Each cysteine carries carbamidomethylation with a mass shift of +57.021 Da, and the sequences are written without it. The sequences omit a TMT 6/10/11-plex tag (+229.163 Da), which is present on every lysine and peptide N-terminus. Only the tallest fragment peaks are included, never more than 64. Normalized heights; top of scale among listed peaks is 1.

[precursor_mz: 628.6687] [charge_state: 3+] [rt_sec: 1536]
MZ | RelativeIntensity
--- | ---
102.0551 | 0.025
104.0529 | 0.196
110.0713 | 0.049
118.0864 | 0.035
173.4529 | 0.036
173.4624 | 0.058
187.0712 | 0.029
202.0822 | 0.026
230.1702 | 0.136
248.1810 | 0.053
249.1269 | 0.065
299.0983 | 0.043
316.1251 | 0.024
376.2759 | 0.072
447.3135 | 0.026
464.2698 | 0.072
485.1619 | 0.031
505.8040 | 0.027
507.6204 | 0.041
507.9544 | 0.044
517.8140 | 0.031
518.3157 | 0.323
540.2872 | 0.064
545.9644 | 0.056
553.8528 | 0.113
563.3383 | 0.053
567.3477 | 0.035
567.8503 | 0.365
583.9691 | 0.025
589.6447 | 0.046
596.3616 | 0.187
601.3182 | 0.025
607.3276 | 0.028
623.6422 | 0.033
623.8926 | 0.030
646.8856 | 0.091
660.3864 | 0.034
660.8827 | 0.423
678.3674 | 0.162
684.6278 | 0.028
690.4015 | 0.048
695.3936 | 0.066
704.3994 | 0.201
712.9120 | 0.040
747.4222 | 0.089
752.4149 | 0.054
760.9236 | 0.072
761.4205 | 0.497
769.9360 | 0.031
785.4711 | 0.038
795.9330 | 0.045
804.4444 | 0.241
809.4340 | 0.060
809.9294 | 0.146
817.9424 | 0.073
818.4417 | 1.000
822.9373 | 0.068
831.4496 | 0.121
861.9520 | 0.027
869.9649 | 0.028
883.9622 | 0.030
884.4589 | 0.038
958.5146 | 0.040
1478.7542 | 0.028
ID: SFVDKVGESNNMV (confidence 0.99)
Modifications: only the fixed ones
Molecular formula: C76[13C]8H136N18[15N]2O26S
Monoisotopic mass: 1882.9864 Da
Mass error: -1.2 ppm
Cleavages seen: 11 of 12
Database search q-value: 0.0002
Protein's organism: Homo sapiens
Order not shown by the fragments: S1-F2
Explained peaks: 102.0551: Imm-E; 104.0529: Imm-M; 118.0864: y1; 187.0712: internal-GE; 202.0822: internal-SN; 230.1702: intact tag; 249.1269: y2; 316.1251: internal-SNN; 464.2698: b2; 518.3157: b5 2+; 563.3383: b3; 567.8503: b6 2+; 596.3616: b7 2+; 660.8827: b8 2+; 678.3674: b4; 695.3936: b9-H2O 2+; 704.3994: b9 2+; 752.4149: b10-H2O 2+; 761.4205: b10 2+; 809.4340: b11-H2O 2+; 809.9294: b11-NH3 2+; 818.4417: b11 2+; 883.9622: b12 2+; 884.4589: b12 2+ isotope

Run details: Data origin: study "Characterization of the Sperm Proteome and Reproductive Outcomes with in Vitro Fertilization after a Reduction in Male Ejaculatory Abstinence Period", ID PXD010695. The specimen is from Homo sapiens. The protease here was trypsin. Acquisition details: instrument Orbitrap Fusion, fragmentation HCD.